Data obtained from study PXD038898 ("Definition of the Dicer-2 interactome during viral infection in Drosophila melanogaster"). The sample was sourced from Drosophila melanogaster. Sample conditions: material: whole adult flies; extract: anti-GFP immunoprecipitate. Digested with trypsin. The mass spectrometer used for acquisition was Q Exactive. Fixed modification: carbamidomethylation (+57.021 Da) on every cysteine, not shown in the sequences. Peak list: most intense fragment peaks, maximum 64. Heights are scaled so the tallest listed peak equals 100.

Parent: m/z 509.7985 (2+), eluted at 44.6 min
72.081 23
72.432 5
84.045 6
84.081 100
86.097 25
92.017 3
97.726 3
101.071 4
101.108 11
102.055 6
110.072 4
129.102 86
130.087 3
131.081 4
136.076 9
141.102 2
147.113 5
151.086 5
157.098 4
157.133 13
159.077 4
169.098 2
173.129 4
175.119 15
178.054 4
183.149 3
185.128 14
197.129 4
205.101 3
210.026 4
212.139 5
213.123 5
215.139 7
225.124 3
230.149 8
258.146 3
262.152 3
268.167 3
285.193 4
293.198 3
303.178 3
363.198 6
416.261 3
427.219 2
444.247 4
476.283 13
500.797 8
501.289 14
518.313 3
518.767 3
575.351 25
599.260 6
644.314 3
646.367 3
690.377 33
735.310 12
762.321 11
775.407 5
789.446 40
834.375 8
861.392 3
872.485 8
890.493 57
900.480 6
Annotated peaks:
72.081: imm V
84.081: imm K-NH3
86.097: imm L/I
101.108: a1
175.119: y1
197.129: int(LT-H2O)
212.139: b2-H2O
213.123: b2-NH3
215.139: int(LT)
230.149: b2
262.152: y2
363.198: y3
427.219: b4-NH3
444.247: b4
476.283: y4
500.797: precursor-H2O^2+
501.289: precursor-NH3^2+
575.351: y5
690.377: y6
789.446: y7
872.485: y8-H2O
890.493: y8
Likeliest peptide: KTVDVLTSR
P(correct): 0.99
Not ruled out: none found
Modifications: none
Chemical formula: C43H79N13O15
Precursor error: +0.6 ppm
Share of listed intensity explained: 59%
Bond coverage: 8 of 8
Precursor neutral mass: 1017.582 Da
Order not shown by the fragments: none